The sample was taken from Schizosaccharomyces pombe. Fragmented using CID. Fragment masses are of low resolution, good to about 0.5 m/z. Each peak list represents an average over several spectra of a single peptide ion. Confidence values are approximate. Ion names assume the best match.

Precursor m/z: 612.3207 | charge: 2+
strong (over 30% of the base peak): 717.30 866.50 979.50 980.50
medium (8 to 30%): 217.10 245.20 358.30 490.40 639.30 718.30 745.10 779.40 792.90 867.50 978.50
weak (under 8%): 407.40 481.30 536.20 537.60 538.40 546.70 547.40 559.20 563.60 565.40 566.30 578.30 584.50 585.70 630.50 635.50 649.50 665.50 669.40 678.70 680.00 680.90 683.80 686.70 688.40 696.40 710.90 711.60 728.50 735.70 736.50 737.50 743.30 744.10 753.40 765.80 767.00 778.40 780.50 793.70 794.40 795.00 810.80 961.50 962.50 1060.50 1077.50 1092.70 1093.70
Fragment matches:
407.40 y3
665.50 y5
779.40 y6
866.50 y7
979.50 y8
490.40 y8^2
1092.70 y9
245.20 b2
358.30 b3
688.40 b6
1077.50 b9
961.50 y8-H2O
962.50 y8-NH3
1060.50 b9-NH3
217.10 a2
780.50 y6+i
867.50 y7+i
980.50 y8+i
1093.70 y9+i
Ranking:
- MLLSNEEFLK, near certain, 99%
Chemical formula: C55H90N12O17S
Monoisotopic mass: 1222.6268 Da
Matched intensity: 57%
Bonds covered: 8 of 9
Protein match: Signal recognition particle subunit srp14 (srp14, Q9P372)
Residues: 1-10
Species: Schizosaccharomyces pombe
Order not fixed by the main ion series: F8-L9